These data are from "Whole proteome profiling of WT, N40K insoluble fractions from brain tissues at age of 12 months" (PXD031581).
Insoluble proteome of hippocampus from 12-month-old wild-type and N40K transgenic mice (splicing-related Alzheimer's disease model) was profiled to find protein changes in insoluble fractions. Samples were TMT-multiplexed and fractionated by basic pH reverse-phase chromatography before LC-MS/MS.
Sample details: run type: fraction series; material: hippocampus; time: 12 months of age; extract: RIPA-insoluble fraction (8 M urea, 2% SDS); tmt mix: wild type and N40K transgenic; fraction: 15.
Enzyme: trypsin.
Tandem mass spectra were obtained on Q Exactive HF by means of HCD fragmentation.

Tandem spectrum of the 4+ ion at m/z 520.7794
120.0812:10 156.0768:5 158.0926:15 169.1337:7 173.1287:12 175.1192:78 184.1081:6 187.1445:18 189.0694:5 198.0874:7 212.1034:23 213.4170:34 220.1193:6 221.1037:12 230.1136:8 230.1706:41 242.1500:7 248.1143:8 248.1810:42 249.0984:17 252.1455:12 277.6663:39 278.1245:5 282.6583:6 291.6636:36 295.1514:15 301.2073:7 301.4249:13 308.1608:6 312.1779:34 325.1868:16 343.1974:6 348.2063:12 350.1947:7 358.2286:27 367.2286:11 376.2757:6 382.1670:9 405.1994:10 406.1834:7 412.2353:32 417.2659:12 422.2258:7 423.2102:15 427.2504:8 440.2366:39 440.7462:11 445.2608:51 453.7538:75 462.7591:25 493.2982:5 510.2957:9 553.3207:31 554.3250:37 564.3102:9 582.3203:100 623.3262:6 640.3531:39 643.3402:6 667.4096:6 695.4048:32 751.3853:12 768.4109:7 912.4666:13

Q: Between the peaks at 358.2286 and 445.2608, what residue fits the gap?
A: A difference of 87.0322 is observed; it matches serine (S), residue mass 87.0320.

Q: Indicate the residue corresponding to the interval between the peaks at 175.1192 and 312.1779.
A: The observed gap, 137.0587, agrees with the residue mass of histidine (H), 137.0589.

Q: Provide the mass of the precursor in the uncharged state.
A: Neutral mass = 4 × (m/z − 1.00728) = 2079.088 Da.

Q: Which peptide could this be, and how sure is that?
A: [+229.1629]-AGSHIQTLMGSQSLQHR (99%)

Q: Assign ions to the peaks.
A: 175.1192 y1, 312.1779 y2, 440.2366 y3, 553.3207 y4, 640.3531 y5, 768.4109 y6, 912.4666 y8, 301.2073 b1, 358.2286 b2, 445.2608 b3, 582.3203 b4, 291.6636 b4^2+, 695.4048 b5, 348.2063 b5^2+, 412.2353 b6^2+, 462.7591 b7^2+, 158.0926 y1-NH3, 295.1514 y2-NH3, 422.2258 y3-H2O, 423.2102 y3-NH3, 623.3262 y5-NH3, 751.3853 y6-NH3, 427.2504 b3-H2O, 564.3102 b4-H2O, 282.6583 b4-H2O^2+, 453.7538 b7-H2O^2+, 510.2957 b8-H2O^2+, 417.2659 a3, 554.3250 a4, 667.4096 a5, 189.0694 int. MG, 212.1034 int. QT-H2O, 230.1136 int. QT, 242.1500 int. IQ, 325.1868 int. IQT-H2O, 343.1974 int. IQT, 230.1706 intact tag